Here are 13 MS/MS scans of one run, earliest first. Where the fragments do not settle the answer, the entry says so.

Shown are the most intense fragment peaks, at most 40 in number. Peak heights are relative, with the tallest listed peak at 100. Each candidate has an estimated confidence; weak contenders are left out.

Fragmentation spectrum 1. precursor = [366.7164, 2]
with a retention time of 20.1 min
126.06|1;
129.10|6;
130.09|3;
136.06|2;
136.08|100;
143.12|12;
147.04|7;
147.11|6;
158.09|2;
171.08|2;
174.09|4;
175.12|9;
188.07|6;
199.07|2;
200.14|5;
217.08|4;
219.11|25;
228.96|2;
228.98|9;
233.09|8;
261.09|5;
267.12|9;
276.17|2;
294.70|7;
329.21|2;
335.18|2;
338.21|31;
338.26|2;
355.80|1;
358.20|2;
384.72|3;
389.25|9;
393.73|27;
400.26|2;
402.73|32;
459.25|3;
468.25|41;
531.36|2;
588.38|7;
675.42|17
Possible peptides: no confident match

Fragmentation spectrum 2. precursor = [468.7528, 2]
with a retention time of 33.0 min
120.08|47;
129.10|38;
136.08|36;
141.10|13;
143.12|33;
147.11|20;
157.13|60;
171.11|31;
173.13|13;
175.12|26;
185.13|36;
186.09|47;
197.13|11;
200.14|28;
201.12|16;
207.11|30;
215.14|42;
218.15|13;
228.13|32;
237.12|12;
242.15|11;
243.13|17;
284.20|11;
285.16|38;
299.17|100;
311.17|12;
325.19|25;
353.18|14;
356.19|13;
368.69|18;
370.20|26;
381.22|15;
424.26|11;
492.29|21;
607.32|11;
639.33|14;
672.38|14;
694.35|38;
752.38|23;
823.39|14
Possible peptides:
- ALEELYAK	55%
Annotated peaks:
| m/z | ion |
|---|---|
| 147.11 | y_1 |
| 218.15 | y_2 |
| 381.22 | y_3 |
| 752.38 | y_6 |
| 185.13 | b_2 |
| 129.10 | y_1-H2O |
| 200.14 | y_2-H2O |
| 201.12 | y_2-NH3 |
| 157.13 | a_2 |
| 136.08 | immonium Y |

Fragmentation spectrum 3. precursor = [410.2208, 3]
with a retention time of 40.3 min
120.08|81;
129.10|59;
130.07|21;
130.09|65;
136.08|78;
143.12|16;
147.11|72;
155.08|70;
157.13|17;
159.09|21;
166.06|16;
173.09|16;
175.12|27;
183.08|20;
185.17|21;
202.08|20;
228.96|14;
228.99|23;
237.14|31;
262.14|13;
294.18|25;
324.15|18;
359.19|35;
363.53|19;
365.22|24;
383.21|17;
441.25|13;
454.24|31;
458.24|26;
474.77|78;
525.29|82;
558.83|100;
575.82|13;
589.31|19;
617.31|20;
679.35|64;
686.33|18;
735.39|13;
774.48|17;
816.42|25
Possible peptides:
- EALVHWQAFK	98%
Bond coverage: 6 of 9
Annotated peaks:
| m/z | ion |
|---|---|
| 147.11 | y_1 |
| 294.18 | y_2 |
| 365.22 | y_3 |
| 679.35 | y_5 |
| 816.42 | y_6 |
| 458.24 | y_7++ |
| 129.10 | y_1-H2O |
| 130.09 | y_1-NH3 |
| 183.08 | b_2-H2O |
| 173.09 | a_2 |
| 120.08 | immonium F |
| 159.09 | immonium W |

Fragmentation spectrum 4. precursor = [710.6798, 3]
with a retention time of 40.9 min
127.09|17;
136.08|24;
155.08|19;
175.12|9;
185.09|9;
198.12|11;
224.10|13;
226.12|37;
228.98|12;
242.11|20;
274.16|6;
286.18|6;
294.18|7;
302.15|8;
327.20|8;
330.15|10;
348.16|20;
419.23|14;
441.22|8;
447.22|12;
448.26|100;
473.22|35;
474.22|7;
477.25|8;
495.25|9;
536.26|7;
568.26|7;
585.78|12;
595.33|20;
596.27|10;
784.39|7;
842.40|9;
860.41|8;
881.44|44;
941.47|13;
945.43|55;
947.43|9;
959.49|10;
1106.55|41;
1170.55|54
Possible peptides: unassigned
Several fragments fit a peptide of similar m/z: GPSLGTPSYVPQPGQM[Oxidation]GFHR (3+), giving b_2 155.08, y_1 175.12, b_3 242.11, b_9 860.41, y_8 945.43, b_10 959.49, y_10 1170.55

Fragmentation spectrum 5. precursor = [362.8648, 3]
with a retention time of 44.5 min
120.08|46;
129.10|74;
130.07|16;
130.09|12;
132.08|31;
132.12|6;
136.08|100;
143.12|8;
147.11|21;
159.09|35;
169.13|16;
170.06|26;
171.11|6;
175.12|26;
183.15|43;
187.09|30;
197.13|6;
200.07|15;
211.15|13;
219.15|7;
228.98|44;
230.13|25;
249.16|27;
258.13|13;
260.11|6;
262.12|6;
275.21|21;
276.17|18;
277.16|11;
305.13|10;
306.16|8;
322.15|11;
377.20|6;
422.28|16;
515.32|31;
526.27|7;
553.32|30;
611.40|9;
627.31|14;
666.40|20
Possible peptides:
- AWYLMFKK	98%
Bond coverage: 6 of 7
Annotated peaks:
| m/z | ion |
|---|---|
| 147.11 | y_1 |
| 275.21 | y_2 |
| 422.28 | y_3 |
| 553.32 | y_4 |
| 277.16 | y_4++ |
| 666.40 | y_5 |
| 258.13 | b_2 |
| 129.10 | y_1-H2O |
| 130.09 | y_1-NH3 |
| 230.13 | a_2 |
| 276.17 | int. FK |
| 120.08 | immonium F |
| 136.08 | immonium Y |
| 159.09 | immonium W |

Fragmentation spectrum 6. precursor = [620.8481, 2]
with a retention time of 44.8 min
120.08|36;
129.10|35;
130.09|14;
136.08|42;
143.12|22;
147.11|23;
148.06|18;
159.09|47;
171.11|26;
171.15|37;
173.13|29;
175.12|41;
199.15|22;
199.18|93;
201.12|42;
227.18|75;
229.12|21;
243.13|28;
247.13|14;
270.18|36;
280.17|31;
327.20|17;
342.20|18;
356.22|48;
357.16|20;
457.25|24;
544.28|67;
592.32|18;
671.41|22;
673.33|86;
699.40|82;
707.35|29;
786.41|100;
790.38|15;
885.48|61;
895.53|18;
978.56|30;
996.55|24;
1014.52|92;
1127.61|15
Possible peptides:
- LDILPQEREK	80%
Annotated peaks:
| m/z | ion |
|---|---|
| 147.11 | y_1 |
| 786.41 | y_6 |
| 1127.61 | y_9 |
| 229.12 | b_2 |
| 342.20 | b_3 |
| 129.10 | y_1-H2O |
| 130.09 | y_1-NH3 |
| 201.12 | a_2 |

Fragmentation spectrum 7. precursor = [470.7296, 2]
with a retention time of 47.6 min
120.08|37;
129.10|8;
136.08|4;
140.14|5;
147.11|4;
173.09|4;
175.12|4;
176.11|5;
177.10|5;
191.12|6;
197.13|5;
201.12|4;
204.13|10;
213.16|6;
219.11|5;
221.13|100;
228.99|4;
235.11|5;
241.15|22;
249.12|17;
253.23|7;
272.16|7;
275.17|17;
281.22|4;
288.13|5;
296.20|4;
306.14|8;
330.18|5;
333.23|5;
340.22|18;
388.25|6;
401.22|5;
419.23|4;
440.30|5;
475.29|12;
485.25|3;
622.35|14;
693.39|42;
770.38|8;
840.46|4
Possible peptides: no peptide assigned
Several fragments fit a peptide of similar m/z: TFAFSLAGK (2+), giving y_1 147.11, y_2 204.13, b_2 249.12, y_3 275.17, y_4 388.25, y_5 475.29, y_6 622.35, y_7 693.39, y_8 840.46

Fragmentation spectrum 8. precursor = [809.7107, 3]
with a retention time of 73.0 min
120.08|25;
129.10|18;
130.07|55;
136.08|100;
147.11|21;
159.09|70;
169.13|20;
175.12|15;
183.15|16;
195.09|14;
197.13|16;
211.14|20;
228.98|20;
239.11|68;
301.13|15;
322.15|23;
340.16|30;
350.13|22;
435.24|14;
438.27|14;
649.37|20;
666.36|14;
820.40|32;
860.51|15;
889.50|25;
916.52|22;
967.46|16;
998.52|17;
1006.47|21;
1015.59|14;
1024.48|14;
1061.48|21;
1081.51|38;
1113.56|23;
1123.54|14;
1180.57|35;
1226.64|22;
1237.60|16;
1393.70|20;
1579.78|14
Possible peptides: none found

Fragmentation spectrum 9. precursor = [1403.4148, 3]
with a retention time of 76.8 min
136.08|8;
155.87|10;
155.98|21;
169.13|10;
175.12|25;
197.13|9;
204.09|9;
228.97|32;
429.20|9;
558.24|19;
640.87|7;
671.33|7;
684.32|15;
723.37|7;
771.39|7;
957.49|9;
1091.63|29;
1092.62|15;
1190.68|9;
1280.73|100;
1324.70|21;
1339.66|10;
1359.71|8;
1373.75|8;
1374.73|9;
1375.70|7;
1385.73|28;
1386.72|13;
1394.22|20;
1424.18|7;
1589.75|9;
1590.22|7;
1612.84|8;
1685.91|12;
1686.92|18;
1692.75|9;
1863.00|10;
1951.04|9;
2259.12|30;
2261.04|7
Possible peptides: no peptide assigned

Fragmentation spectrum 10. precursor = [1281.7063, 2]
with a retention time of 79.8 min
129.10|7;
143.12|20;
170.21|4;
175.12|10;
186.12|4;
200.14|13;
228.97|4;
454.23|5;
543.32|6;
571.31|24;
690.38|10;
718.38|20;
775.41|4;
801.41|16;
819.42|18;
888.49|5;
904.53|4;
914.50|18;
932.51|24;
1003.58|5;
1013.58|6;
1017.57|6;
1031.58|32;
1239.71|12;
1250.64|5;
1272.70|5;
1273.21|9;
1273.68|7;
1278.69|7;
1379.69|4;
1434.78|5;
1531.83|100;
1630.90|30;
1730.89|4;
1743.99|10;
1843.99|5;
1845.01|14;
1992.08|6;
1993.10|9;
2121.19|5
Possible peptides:
- [Acetyl]-SLGKEFTVIPGIFNPFTALLAER	50%
Annotated peaks:
| m/z | ion |
|---|---|
| 175.12 | y_1 |
| 1278.69 | y_11 |
| 1017.57 | b_9 |
| 1272.70 | parent-H2O++ |
| 1273.21 | parent-NH3++ |

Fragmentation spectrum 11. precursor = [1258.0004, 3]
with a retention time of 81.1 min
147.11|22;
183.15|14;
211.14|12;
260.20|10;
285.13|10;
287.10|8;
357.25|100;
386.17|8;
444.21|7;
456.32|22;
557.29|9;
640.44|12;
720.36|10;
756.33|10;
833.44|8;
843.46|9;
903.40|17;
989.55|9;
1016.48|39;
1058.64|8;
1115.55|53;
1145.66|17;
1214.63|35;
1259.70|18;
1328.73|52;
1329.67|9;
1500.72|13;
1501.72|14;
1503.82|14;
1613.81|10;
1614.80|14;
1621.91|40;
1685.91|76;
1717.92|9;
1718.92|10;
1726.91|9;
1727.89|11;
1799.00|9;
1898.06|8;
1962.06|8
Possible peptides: unknown

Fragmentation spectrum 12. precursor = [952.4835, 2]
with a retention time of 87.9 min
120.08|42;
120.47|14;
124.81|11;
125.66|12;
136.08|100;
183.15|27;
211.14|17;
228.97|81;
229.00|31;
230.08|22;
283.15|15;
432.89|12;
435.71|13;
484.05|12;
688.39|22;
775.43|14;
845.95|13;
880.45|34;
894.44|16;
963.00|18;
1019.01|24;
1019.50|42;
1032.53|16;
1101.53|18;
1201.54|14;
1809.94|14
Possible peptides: no reliable match

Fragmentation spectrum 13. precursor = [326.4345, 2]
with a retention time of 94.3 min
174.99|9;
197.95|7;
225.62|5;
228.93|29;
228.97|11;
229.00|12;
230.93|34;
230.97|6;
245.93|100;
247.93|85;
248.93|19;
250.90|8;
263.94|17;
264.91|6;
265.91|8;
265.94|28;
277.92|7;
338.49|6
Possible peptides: unidentified

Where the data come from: The sample: organism: Metallosphaera javensis; material: whole cells; treatment: none (host monoculture). Enzyme: trypsin. These are HCD spectra acquired on Orbitrap Exploris 480.